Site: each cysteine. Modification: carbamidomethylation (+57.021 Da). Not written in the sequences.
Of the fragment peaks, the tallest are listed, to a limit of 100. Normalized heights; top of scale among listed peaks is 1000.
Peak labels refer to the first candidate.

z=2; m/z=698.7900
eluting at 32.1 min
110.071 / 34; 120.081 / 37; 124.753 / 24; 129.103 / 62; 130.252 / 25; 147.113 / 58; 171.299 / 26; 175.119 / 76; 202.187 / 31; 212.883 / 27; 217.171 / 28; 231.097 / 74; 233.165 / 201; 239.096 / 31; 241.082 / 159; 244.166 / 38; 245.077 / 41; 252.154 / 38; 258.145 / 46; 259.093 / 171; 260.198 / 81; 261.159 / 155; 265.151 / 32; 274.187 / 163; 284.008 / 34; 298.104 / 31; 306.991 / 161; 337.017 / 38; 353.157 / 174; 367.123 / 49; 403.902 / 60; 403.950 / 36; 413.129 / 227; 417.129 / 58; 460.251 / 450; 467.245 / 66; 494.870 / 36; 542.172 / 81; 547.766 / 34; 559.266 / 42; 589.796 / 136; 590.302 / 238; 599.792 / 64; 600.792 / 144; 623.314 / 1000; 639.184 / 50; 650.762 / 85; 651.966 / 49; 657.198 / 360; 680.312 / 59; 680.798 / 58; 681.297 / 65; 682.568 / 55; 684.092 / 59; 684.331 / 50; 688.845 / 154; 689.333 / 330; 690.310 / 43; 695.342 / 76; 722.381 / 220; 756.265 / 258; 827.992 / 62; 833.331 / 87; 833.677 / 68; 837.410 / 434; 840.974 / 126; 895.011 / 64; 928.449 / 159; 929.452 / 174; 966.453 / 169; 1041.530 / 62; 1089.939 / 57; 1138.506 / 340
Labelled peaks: 175.119 y1 +R, 274.187 y2 +V, 460.251 y4 +GE, 623.314 y5 +Y, 722.381 y6 +V, 837.410 y7 +D, 966.453 y8 +E, 1138.506 y10 +GD, 259.093 b2 +EE, 241.082 b2-H2O, 298.104 b3-H2O, 413.129 b4-H2O, 542.172 b5-H2O, 657.198 b6-H2O, 756.265 b7-H2O, 231.097 a2, 245.077 int(DE)
Proposed peptides:
1) EEGDEDVYGEVR, 0.90
Modifications: none; Elemental formula: C57H85N15O26; Monoisotopic mass: 1395.5790 Da; Mass error: -9.7 ppm; Explained intensity: 50%; Residues the ladder does not order: G3-D4, G9-E10

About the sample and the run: The sample analysed here came from Homo sapiens. The experiment used HCD for fragmentation.